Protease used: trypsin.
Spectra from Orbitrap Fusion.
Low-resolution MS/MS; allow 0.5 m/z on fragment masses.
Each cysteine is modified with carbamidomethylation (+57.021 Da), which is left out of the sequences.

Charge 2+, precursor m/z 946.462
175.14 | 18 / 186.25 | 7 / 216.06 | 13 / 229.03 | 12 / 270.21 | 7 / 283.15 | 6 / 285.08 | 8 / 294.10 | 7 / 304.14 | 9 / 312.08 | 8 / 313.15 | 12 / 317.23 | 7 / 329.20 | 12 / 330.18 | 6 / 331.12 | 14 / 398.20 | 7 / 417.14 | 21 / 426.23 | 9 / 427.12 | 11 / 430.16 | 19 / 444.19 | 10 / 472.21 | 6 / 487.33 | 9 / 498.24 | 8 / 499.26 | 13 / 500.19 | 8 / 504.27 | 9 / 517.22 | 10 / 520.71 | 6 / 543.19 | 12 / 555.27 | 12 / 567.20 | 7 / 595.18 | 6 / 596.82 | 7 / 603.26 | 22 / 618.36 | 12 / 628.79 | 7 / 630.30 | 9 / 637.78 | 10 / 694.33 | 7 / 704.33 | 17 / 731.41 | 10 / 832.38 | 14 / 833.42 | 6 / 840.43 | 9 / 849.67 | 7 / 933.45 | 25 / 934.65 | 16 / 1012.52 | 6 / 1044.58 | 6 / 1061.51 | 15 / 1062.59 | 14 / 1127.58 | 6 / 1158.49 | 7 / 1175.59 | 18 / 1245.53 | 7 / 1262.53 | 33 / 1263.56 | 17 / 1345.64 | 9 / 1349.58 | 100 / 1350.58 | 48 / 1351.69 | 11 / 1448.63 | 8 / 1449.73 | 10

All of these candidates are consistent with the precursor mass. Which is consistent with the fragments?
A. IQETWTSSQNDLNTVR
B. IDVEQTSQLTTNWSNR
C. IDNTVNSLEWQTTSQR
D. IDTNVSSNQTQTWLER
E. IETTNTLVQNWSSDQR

IDTNVSSNQTQTWLER, listed as D.

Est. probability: 99%
Fragment assignments:
y11: 1349.58
y11 isotope: 1350.58
y10: 1262.53
y7: 933.45
y4: 603.26
y3: 417.14
y9: 1175.59
y1: 175.14
y5: 704.33
y10 isotope: 1263.56
y7 isotope: 934.65
y8: 1061.51
y6: 832.38
b5: 543.19
b2: 229.03
b4-NH3: 427.12
b4: 444.19
y2: 304.14
b4-H2O: 426.23
b6: 630.30
y12: 1448.63
b3-H2O: 312.08
y10-NH3: 1245.53
y9-NH3: 1158.49
y8-NH3: 1044.58
y6 isotope: 833.42